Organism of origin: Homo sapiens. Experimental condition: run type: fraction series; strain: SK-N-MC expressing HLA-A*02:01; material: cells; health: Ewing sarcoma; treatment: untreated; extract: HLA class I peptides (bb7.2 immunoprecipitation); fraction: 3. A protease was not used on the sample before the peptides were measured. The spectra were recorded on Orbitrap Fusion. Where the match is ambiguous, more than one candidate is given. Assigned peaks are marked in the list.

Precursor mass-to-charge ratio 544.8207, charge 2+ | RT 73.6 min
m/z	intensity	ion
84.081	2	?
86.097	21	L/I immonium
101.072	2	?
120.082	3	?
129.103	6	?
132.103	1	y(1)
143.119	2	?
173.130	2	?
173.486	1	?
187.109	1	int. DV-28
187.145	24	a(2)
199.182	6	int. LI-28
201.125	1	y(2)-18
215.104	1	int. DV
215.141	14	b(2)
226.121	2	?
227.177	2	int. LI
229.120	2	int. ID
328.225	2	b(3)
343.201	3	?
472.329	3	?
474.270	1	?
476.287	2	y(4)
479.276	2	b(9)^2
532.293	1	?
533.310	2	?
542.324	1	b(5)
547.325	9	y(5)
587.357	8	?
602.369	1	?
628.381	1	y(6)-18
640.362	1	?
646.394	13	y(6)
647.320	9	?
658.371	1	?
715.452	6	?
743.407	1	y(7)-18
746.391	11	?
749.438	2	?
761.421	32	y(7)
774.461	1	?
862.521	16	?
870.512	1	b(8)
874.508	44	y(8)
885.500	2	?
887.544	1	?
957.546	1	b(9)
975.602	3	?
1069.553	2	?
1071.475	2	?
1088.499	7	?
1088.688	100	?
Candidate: TLIDVARTSL
Est. probability: 99%
PTMs: none
Formula: C47H85N13O16
Mass error: +2.9 ppm
Intensity explained: 47%
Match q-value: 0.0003
Measured neutral mass: 1087.627 Da
Likely co-fragmented peptide: RLFDDVPQV, charge 2, m/z 544.79; its peaks: y(3) = 343.20 | b(4) = 532.29 | b(5) = 647.32 | b(6) = 746.39